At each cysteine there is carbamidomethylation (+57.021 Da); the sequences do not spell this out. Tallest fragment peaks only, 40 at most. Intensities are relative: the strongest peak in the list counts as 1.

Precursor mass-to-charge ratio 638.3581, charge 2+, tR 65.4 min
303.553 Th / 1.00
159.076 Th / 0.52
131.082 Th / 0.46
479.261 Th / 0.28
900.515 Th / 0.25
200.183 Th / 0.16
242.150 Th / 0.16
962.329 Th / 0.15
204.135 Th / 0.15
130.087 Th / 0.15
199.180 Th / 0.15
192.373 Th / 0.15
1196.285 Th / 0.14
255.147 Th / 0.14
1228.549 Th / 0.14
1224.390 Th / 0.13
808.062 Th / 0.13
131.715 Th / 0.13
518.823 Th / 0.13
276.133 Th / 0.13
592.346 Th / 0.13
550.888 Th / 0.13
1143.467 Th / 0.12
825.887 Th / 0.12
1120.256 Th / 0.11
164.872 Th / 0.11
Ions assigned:
* 204.14 = y2 +GK
* 479.26 = y4 +FQ
* 592.35 = y5 +L
* 159.08 = b2 +SA
* 130.09 = y1-NH3
* 131.08 = a2
Possible peptides:
1. SAGNILQLFQGK	85%
Modifications: none
Calculated mass: 1274.6983 Da
Mass error: +2.6 ppm
Matched intensity: 31%
Cleavages seen: 4 of 11
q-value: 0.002
Source protein: Serpin family D member 1 (SERPIND1, F7BM31)
Residues: 106-117
Taxon: Equus caballus
Specificity: one end was not made by the enzyme

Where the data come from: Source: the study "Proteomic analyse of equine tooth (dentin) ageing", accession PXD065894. Taxon: Equus caballus. The sample: material: dentin. Digested with trypsin. The mass spectrometer used for acquisition was Q Exactive HF.